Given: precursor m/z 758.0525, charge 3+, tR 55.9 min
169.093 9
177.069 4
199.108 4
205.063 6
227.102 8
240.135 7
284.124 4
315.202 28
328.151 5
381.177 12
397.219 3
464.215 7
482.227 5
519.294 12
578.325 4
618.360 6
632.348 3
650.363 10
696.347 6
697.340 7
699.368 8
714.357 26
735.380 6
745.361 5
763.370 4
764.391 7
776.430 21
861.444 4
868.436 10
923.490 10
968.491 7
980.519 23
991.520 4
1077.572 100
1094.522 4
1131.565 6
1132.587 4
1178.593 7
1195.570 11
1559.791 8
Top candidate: M(ox)GPGNKLPGPETPGFGTVGFPAK, 99%
Calculated monoisotopic mass: 2271.1358 Da
Backbone bonds with an ion: 11 of 22
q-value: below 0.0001
Protein: Peptidase S8/S53 domain-containing protein (SMACR_00009, A0A8S8ZDY1)
Position in protein: 1-23
Precursor neutral mass: 2271.136 Da
Order taken from the database: M1-G2, P3-L7, P8-G9, P10-E11, G16-T17, G19-F20, P21-K23
Explained peaks:
169.093 9 unassigned
177.069 4 a2
199.108 4 int TP
205.063 6 b2
227.102 8 int PE
240.135 7 unassigned
284.124 4 int GPE
315.202 28 y3
328.151 5 int PET
381.177 12 int PGPE
397.219 3 int PGNK
464.215 7 unassigned
482.227 5 int PGPET
519.294 12 y5
578.325 4 unassigned
618.360 6 y6
632.348 3 unassigned
650.363 10 b7-CH4SO
696.347 6 b7-H2O
697.340 7 b7-NH3
699.368 8 unassigned
714.357 26 b7
735.380 6 unassigned
745.361 5 unassigned
763.370 4 unassigned
764.391 7 unassigned
776.430 21 y8
861.444 4 unassigned
868.436 10 b9
923.490 10 y9
968.491 7 unassigned
980.519 23 y10
991.520 4 unassigned
1077.572 100 y11
1094.522 4 b11
1131.565 6 unassigned
1132.587 4 unassigned
1178.593 7 unassigned
1195.570 11 b12
1559.791 8 unassigned

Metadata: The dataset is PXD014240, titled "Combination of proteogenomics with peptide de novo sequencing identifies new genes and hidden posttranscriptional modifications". The sample was sourced from Sordaria macrospora. Conditions of this sample: strain: R19027 (wild type); genotype: wild type; genome: PRJNA391581; material: mycelium; time: 7 days; medium: BMM liquid medium; method: trypsin digestion, pH 8. The proteins had been digested by trypsin.